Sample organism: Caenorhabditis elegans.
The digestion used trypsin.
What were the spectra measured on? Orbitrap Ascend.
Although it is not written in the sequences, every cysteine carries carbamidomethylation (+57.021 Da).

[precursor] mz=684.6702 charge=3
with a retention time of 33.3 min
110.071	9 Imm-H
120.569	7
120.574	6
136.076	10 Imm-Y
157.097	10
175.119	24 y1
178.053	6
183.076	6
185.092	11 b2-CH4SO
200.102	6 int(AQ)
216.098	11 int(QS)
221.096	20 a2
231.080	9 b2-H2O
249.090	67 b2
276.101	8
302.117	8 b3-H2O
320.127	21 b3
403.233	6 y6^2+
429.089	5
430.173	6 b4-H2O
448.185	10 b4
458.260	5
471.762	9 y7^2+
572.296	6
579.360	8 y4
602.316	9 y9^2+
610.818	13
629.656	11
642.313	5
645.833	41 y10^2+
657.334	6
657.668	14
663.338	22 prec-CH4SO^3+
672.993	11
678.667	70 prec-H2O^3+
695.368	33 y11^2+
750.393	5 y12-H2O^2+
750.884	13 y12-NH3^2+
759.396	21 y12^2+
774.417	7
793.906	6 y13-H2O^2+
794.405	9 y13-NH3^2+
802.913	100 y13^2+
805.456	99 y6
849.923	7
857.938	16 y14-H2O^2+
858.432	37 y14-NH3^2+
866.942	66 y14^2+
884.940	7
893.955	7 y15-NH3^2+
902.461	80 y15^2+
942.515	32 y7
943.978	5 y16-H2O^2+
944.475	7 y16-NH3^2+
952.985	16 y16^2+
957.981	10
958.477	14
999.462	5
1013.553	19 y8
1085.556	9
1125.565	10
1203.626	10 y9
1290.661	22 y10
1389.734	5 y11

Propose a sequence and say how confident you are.
M[Oxidation]TAQSQVSW[Trp->Kynurenin]AHPEYIKR (probable)

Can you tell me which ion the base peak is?
The m/z 802.913 peak is y13^2+, meaning the last 13 residues (SQVSWAHPEYIKR), charge 2+.

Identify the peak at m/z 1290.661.
That peak, m/z 1290.661, is y10: the last 10 residues (SWAHPEYIKR), charge 1+.

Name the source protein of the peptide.
Zinc finger protein sdc-3 (sdc-3, P34706), residues 1964 to 1980.